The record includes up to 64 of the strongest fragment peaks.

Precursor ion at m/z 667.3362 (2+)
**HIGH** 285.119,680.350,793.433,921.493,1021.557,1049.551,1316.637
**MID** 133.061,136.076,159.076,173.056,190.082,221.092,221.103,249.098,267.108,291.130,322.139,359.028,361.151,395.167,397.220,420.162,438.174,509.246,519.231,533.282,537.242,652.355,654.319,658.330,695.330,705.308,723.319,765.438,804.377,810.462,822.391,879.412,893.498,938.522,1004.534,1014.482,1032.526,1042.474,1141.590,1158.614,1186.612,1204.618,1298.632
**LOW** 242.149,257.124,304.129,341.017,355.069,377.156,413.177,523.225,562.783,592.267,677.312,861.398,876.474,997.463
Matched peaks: {"y2": 285.119, "y3": 413.177, "y5": 654.319, "b5": 533.282, "b6": 680.350, "b7": 793.433, "b7++": 397.220, "b8": 921.493, "b9": 1049.551, "b10": 1186.612, "y2-H2O": 267.108, "y3-H2O": 395.167, "y4-H2O": 523.225, "b9-NH3": 1032.526, "a6": 652.355, "a7": 765.438, "a8": 893.498, "a9": 1021.557, "a10": 1158.614, "parent-H2O++": 658.330, "internal GY": 221.092, "internal LQ": 242.149, "internal QQ": 257.124, "imm Y": 136.076}
Plausible peptides:
* RGVGYFLQQHE 99%
PTMs: none; Elemental formula: C60H88N18O17; Calculated monoisotopic mass: 1332.6575 Da; Cleavages seen: 6 of 10

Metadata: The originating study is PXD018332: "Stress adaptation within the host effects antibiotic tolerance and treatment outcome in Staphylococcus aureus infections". The sample was taken from Staphylococcus aureus. Sample details: extract: insoluble protein fraction, trypsin digest. The peptides come from proteins digested with trypsin. Instrument | Q Exactive.